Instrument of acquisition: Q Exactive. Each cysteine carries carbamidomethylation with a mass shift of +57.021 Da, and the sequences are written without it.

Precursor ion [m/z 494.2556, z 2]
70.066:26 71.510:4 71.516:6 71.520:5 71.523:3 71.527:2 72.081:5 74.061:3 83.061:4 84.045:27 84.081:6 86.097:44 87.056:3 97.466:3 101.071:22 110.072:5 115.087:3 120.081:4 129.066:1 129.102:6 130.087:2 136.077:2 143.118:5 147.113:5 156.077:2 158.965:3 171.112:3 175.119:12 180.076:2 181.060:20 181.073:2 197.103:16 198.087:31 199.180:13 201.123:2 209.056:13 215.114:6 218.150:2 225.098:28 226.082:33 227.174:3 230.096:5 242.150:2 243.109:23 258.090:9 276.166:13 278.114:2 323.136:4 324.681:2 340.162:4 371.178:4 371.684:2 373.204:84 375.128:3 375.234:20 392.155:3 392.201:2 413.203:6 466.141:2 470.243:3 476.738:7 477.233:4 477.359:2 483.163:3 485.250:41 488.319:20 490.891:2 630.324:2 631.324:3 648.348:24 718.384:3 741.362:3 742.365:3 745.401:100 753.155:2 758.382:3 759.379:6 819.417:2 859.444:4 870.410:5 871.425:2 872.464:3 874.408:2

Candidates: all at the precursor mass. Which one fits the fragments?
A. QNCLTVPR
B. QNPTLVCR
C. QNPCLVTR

C - QNPCLVTR.

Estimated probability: 0.99
What each peak is: 745.401 = y(6) | 373.204 = y(6)++ | 86.097 = imm. L/I | 485.250 = precursor-H2O++ | 226.082 = b(2)-NH3 | 225.098 = b(2)-H2O | 84.045 = imm. Q-NH3 | 70.066 = imm. P | 648.348 = y(5) | 243.109 = b(2) | 101.071 = a(1) | 375.234 = y(3) | 488.319 = y(4) | 276.166 = y(2) | 175.119 = y(1) | 258.090 = PC internal | 215.114 = a(2) | 72.081 = imm. V | 230.096 = PC-CO internal | 323.136 = b(3)-NH3 | 371.178 = PCL internal | 859.444 = y(7) | 340.162 = b(3) | 87.056 = imm. N | 74.061 = imm. T | 631.324 = y(5)-NH3 | 483.163 = b(4)-NH3 | 470.243 = PCLV internal | 324.681 = y(5)++ | 201.123 = VT internal